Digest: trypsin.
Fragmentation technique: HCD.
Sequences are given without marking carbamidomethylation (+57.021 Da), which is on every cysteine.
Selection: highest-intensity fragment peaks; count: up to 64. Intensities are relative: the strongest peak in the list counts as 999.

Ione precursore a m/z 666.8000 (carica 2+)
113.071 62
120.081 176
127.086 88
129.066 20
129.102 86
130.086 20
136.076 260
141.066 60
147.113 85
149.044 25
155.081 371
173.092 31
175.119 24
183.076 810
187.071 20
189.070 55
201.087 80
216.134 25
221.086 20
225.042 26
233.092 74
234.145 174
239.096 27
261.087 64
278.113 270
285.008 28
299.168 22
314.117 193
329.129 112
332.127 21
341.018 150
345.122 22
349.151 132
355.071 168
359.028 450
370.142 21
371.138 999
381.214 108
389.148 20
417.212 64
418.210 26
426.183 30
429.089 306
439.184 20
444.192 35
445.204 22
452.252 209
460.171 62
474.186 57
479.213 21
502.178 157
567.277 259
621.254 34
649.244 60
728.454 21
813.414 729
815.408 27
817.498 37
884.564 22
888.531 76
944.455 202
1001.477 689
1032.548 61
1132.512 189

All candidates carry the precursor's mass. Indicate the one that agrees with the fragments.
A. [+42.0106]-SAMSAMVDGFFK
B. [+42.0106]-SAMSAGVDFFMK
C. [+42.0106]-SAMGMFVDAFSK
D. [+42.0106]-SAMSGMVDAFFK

C
b and y ions matched: 5 for A, 5 for B, 12 for C and 5 for D.

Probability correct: 99%
Peaks accounted for: 120.081 F immonium, 129.102 y1-18, 130.086 y1-17, 147.113 y1, 173.092 a2, 183.076 b2-18, 187.071 DA internal, 189.070 MG internal, 201.087 b2, 216.134 y2-18, 234.145 y2, 314.117 b3-18, 332.127 b3, 371.138 b4-18, 381.214 y3, 389.148 b4, 452.252 y4, 502.178 b5-18, 567.277 y5, 649.244 b6-18, 813.414 y7, 944.455 y8, 1001.477 y9, 1132.512 y10